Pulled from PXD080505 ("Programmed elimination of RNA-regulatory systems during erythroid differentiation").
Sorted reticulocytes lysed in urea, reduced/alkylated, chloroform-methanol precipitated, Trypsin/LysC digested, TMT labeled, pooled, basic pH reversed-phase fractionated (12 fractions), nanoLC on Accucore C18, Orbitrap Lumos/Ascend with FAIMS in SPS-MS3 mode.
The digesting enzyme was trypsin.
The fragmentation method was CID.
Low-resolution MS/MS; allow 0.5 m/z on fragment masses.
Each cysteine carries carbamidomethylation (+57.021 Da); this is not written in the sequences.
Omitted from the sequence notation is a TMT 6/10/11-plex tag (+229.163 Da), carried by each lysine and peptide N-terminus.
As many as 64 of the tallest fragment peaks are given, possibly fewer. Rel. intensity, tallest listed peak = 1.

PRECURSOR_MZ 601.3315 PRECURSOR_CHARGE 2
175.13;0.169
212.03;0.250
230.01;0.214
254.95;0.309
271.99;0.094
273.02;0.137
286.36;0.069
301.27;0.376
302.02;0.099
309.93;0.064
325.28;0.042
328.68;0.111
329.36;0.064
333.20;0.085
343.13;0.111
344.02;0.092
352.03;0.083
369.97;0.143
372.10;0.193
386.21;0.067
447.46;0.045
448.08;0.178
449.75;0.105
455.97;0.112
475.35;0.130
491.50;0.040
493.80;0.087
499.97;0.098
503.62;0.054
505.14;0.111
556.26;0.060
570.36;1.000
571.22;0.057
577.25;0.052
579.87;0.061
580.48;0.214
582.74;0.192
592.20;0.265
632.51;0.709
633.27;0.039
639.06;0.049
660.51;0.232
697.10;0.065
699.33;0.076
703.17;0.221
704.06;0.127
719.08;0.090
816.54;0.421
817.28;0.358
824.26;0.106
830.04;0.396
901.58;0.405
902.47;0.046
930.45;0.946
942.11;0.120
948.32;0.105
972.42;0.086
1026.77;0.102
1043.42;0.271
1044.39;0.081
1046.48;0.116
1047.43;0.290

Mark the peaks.
- y1, 175.13
- y2, 271.99
- b1, 301.27
- b2, 372.10
- y3, 386.21
- a3, 475.35
- y5, 570.36
- y5 isotope, 571.22
- prec-H2O^2+, 592.20
- b4, 632.51
- y6, 699.33
- b6, 816.54
- y8, 901.58
- b7, 930.45

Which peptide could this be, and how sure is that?
AAMEAINPR
Assignment confidence: 99%